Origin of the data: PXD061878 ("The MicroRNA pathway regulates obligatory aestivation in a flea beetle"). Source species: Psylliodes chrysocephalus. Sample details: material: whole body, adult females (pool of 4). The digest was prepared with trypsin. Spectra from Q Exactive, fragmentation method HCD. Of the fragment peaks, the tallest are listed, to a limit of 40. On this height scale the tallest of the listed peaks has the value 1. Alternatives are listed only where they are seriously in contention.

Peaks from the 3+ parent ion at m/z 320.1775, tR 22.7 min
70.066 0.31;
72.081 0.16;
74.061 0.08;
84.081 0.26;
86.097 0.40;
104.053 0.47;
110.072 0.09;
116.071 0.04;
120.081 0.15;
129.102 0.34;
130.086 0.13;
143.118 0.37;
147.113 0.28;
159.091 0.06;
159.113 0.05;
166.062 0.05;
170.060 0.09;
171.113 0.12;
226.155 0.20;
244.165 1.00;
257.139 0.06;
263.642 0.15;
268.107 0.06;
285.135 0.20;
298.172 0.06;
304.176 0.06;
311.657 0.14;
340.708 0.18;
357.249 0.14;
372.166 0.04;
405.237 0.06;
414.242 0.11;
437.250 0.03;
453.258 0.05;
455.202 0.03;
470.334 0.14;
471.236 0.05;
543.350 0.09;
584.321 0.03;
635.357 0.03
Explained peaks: y1+ = 147.113 | y1++ = 74.061 | y2+ = 244.165 | y3+ = 357.249 | y5+ = 543.350 | y6++ = 340.708 | y7++ = 414.242 | y1-H2O+ = 129.102 | y1-NH3+ = 130.086 | y2-H2O+ = 226.155 | y7-H2O++ = 405.237 | FH-CO internal = 257.139 | FH internal = 285.135 | FHS internal = 372.166 | HSVI internal = 437.250 | FHSV internal = 471.236 | imm. P = 70.066 | imm. V = 72.081 | imm. K-NH3 = 84.081 | imm. L/I = 86.097 | imm. M = 104.053 | imm. H = 110.072 | imm. F = 120.081
Likeliest peptide: MFHSVIPK - 0.99
Calculated monoisotopic mass: 957.5106 Da
Explained intensity: 76%
Taxon: Psylliodes chrysocephalus